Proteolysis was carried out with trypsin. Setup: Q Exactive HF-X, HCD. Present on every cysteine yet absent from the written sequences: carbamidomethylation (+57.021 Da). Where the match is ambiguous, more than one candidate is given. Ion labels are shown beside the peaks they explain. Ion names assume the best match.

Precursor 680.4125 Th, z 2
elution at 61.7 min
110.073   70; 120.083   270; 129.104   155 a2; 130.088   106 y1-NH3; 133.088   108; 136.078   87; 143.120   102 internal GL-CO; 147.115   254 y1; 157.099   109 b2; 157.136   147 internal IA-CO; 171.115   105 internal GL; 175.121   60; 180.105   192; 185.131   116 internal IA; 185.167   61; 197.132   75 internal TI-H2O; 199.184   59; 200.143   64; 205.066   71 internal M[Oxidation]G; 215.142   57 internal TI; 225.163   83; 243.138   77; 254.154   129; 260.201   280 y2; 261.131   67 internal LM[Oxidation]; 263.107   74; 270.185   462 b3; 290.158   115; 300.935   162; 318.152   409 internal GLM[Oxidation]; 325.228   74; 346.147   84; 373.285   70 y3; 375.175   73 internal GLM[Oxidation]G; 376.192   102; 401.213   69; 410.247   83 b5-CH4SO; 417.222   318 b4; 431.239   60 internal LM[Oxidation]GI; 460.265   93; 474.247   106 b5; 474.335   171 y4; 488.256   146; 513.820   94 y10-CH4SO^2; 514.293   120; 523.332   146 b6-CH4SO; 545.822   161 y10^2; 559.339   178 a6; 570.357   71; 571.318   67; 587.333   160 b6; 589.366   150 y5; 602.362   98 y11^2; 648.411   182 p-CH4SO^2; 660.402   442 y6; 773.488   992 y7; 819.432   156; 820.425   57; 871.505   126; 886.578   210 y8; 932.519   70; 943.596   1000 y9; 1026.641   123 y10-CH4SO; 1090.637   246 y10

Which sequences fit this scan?
VGLM[Oxidation]GIIADTILK
Confidence: near certain, 99%

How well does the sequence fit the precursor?
Calc. m/z 680.3994, error +19.2 ppm.